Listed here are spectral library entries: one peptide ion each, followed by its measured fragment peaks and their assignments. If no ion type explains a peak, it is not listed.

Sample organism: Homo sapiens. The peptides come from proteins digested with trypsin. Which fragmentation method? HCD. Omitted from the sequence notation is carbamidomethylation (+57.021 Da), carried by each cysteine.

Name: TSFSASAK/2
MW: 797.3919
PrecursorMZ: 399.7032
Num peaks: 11
120.0807 21 Imm-F
129.1023 100 y1-18
130.0863 31 y1-17
147.1128 47 y1
161.0922 23 a2
189.0865 13 b2
200.1402 9 y2-18
218.1499 62 y2
463.2518 16 y5
610.3207 25 y6
697.3442 14 y7
Match probability: 0.99

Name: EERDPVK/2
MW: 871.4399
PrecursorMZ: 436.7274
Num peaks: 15
102.0549 11 a1
129.1022 74 y1-18
130.0862 76 y1-17
147.1128 100 y1
169.1334 15 int PV-28
197.1283 10 int PV
246.1806 7 y2
343.2342 40 y3
415.1910 6 b3
427.7208 10 precursor-18^2+
512.2096 19 b4-18
530.2200 86 b4
627.2733 18 b5
698.3463 31 a6
726.3406 30 b6
Match probability: 0.90

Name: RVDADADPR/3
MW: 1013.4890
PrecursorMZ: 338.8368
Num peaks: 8
136.5895 7 y2^2+
175.1189 24 y1
256.1757 6 b2
272.1719 100 y2
371.2037 34 b3
442.2415 22 b4
557.2678 28 b5
628.3051 5 b6
Match probability: 0.99

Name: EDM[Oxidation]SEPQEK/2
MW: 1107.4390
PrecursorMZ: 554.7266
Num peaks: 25
129.1022 8 y1-18
130.0863 7 y1-17
147.1127 12 y1
217.0835 7 a2
226.1186 18 int PQ
227.0662 12 b2-18
245.0771 5 b2
258.1449 11 y2-18
263.0700 4 int DM[Oxidation]
276.1552 14 y2
328.1145 7 b3-64
355.1610 18 int EPQ
374.1015 34 b3-18
386.2042 4 y3-18
387.1887 8 y3-17
404.2134 4 y3
461.1338 5 b4-18
483.2561 5 y4-18
501.2666 100 y4
612.2992 12 y5-18
630.3080 8 y5
699.3299 11 y6-18
717.3409 28 y6
800.3778 4 y7-64
864.3762 4 y7
Match probability: 0.99

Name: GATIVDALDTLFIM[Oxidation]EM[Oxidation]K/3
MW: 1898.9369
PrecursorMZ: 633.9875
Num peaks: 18
212.1022 51 y3^2+
230.1133 74 b3
286.1395 50 int VDA
294.1492 23 y2
300.1569 16 int DAL
325.1872 37 b4-18
343.1982 15 b4
570.2232 65 y4
610.3204 36 b7-18
619.3118 56 y5-64
683.3087 63 y5
723.4017 19 b8-18
766.3773 100 y6-64
830.3751 87 y6
879.4649 16 y7-64
943.4617 18 y7
980.5154 19 y8-64
1095.5336 23 y9-64
Match probability: 0.99